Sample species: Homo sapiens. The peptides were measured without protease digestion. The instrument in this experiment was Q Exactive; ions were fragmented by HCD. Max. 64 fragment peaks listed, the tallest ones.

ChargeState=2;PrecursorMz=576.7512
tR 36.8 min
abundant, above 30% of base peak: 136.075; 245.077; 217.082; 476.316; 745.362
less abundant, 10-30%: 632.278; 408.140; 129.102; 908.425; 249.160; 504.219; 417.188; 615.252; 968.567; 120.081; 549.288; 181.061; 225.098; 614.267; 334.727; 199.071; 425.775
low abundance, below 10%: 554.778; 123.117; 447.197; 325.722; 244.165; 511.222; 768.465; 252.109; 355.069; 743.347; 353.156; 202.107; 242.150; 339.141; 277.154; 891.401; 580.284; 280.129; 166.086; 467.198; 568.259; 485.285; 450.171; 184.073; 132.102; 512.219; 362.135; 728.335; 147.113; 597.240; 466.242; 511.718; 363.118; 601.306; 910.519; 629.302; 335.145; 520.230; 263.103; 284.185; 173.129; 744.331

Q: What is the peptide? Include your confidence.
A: DEYIQSHNF
Est. probability: 99%

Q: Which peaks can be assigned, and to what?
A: {"120.081": "immonium F", "136.075": "immonium Y", "166.086": "y1", "217.082": "a2", "225.098": "int. SH", "242.150": "int. IQ", "245.077": "b2", "249.160": "int. YI-CO", "252.109": "int. HN", "263.103": "y2-NH3", "277.154": "int. YI", "280.129": "y2", "335.145": "int. QSH-H2O", "339.141": "int. SHN", "353.156": "int. QSH", "408.140": "b3", "417.188": "y3", "466.242": "int. IQSH", "467.198": "int. QSHN", "504.219": "y4", "614.267": "y5-H2O", "615.252": "y5-NH3", "632.278": "y5", "728.335": "y6-NH3", "745.362": "y6", "891.401": "y7-NH3", "908.425": "y7"}